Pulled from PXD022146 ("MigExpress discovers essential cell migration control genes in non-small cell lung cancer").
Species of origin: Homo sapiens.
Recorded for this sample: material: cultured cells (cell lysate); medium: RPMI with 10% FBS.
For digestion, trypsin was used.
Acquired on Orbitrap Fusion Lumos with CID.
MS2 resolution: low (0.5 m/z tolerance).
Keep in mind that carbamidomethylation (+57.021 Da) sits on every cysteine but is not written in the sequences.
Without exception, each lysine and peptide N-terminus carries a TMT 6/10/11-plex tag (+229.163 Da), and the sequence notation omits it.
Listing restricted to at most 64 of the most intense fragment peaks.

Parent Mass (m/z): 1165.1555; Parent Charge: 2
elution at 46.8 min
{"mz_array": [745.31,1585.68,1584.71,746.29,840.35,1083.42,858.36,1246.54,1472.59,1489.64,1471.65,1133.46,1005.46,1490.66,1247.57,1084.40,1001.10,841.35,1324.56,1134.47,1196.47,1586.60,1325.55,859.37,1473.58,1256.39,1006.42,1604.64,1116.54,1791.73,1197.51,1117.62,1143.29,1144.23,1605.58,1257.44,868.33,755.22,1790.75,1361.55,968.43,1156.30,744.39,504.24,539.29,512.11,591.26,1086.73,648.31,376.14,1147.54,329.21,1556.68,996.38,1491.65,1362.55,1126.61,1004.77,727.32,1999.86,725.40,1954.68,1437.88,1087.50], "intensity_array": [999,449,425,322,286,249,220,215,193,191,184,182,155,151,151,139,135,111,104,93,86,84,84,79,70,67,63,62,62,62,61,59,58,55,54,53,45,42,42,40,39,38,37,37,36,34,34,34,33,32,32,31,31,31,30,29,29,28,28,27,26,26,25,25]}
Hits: {"VPIWDQDIQFLPGSQK": "99%"}
PTMs: only the fixed ones; Calculated monoisotopic mass: 2328.2884 Da; Mass error: +3.5 ppm; Share of listed intensity explained: 85%; Protein match: WD repeat-containing protein 74 (WDR74, Q6RFH5); Precursor neutral mass: 2328.296 Da; Order not fixed by the main ion series: P2-I3
Peaks accounted for: [(376.14, "y1"), (504.24, "y2"), (591.26, "y3"), (648.31, "y4"), (745.31, "y5"), (858.36, "y6"), (1005.46, "y7"), (1133.46, "y8"), (1246.54, "y9"), (1361.55, "y10"), (1489.64, "y11"), (1604.64, "y12"), (1790.75, "y13"), (1001.10, "y15++"), (329.21, "b1"), (539.29, "b3"), (725.40, "b4"), (840.35, "b5"), (968.43, "b6"), (1083.42, "b7"), (1196.47, "b8"), (1324.56, "b9"), (1471.65, "b10"), (1584.71, "b11"), (727.32, "y5-H2O"), (1116.54, "y8-NH3"), (1472.59, "y11-NH3"), (1556.68, "a11"), (746.29, "y5 13C"), (859.37, "y6 13C"), (1006.42, "y7 13C"), (1084.40, "b7 13C"), (1134.47, "y8 13C"), (1197.51, "b8 13C"), (1247.57, "y9 13C"), (1325.55, "b9 13C"), (1362.55, "y10 13C"), (1473.58, "y11-NH3 13C"), (1490.66, "y11 13C"), (1585.68, "b11 13C"), (1605.58, "y12 13C")]